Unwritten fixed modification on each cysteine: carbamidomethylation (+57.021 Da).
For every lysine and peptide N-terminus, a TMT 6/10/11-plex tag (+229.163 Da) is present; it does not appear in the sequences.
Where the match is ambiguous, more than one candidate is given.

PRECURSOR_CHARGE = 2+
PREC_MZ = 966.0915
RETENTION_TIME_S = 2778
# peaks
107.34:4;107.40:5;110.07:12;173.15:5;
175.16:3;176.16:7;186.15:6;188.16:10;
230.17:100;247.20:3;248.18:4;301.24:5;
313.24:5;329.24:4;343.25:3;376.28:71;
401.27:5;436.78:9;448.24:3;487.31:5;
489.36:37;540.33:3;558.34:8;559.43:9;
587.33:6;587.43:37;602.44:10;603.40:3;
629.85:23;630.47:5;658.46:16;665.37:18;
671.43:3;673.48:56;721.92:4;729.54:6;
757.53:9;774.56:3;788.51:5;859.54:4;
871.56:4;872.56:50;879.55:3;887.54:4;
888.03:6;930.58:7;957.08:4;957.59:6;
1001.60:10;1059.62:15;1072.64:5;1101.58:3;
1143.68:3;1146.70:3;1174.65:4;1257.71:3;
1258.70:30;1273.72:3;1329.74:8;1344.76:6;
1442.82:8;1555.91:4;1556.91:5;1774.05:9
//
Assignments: y1 = 376.28; y2 = 489.36; y3 = 602.44; y4 = 673.48; y5 = 788.51; y6 = 859.54; y7 = 930.58; y8 = 1059.62; y9 = 1174.65; y10 = 1273.72; y11 = 1344.76; b1 = 587.43; b2 = 658.46; b3 = 757.53; b4 = 872.56; b5 = 1001.60; b6 = 1072.64; b7 = 1143.68; b8 = 1258.70; b8^2 = 629.85; b9 = 1329.74; b9^2 = 665.37; b10 = 1442.82; b10^2 = 721.92; b11 = 1555.91; a1 = 559.43; a2 = 630.47; a3 = 729.54; p-H2O^2 = 957.08; p-NH3^2 = 957.59; tag ion = 230.17; b11 M+1 = 1556.91
Peptide candidates:
1. KAVDEAADALLK 99%
Modifications: only the fixed ones; Theoretical neutral mass: 1930.1708 Da; Error: -1.2 ppm; Cleavages seen: 11 of 11; Protein: MICOS complex subunit Mic60 (Immt, Q8CAQ8); Position in protein: 285-296; Neutral mass: 1930.168 Da; Residues the ladder does not order: none

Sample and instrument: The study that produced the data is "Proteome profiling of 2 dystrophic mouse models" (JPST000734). The sample under study is from Mus musculus. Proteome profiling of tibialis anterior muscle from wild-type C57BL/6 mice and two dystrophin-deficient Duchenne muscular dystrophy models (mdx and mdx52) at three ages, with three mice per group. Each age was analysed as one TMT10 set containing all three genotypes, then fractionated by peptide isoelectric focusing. Sample details: strain: C57BL/6 background; material: tibialis anterior muscle; health: mixed: healthy and Duchenne muscular dystrophy models; multiplexed genotypes: wild type, mdx, mdx52 (3 mice each); fraction: IEF fraction 56. Protease used: trypsin. Instrument: Q Exactive, HCD.